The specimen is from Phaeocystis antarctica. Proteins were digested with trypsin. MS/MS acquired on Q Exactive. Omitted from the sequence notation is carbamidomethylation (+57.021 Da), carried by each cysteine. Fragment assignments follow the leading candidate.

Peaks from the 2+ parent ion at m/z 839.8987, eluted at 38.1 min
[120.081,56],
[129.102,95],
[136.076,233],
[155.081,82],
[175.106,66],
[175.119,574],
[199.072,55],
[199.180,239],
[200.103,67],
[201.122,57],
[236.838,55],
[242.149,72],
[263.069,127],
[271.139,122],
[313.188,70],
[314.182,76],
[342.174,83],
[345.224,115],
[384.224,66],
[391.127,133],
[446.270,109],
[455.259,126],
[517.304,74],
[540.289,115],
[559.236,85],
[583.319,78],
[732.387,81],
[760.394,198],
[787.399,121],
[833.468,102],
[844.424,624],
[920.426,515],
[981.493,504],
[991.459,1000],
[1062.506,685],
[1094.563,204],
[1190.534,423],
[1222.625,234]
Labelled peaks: 175.119 -> y1 +R | 345.224 -> y3 +AV | 446.270 -> y4 +T | 517.304 -> y5 +A | 760.394 -> y7 +NE | 920.426 -> y8 +C | 991.459 -> y9 +A | 1062.506 -> y10 +A | 199.180 -> a2 | 200.103 -> internal QA | 263.069 -> internal DM[Oxidation] | 271.139 -> internal QAA | 391.127 -> internal DM[Oxidation]Q
Proposed peptide: LLDM[Oxidation]QAACNEATAVR (confidence 99%)
Molecular formula: C67H115N21O25S2
Backbone bonds with an ion: 8 of 14
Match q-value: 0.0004
Measured neutral mass: 1677.783 Da
Stretches of unproven order: L1-Q5, N9-E10, A13-V14